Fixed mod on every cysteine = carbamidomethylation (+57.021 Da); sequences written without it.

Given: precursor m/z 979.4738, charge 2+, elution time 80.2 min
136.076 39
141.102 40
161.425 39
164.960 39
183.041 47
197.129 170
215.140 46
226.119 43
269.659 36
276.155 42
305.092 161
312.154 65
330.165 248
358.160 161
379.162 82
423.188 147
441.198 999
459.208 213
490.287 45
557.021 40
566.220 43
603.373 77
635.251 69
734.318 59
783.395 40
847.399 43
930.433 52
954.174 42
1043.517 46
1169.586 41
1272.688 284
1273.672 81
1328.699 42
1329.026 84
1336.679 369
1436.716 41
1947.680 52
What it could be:
#1 [Formyl]-TDITYPAGFM[Oxidation]DVITIEK, probability 35%
#2 none of these, probability 65%
Fragment ions: 276.155: y2, 490.287: y4, 603.373: y5, 1336.679: y12, 358.160: b3, 459.208: b4, 1272.688: y12-CH4SO, 441.198: b4-H2O, 330.165: a3, 197.129: int. IT-H2O, 215.140: int. IT, 226.119: int. PAG, 635.251: int. PAGFM[Oxidation]D, 136.076: imm. Y

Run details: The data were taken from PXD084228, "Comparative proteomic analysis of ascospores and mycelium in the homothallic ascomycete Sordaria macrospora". Organism of origin: Sordaria macrospora. Recorded for this sample: genotype: wild type; medium: SWG medium. Peptides were produced with trypsin as the protease. Data were collected with HCD fragmentation on Q Exactive HF.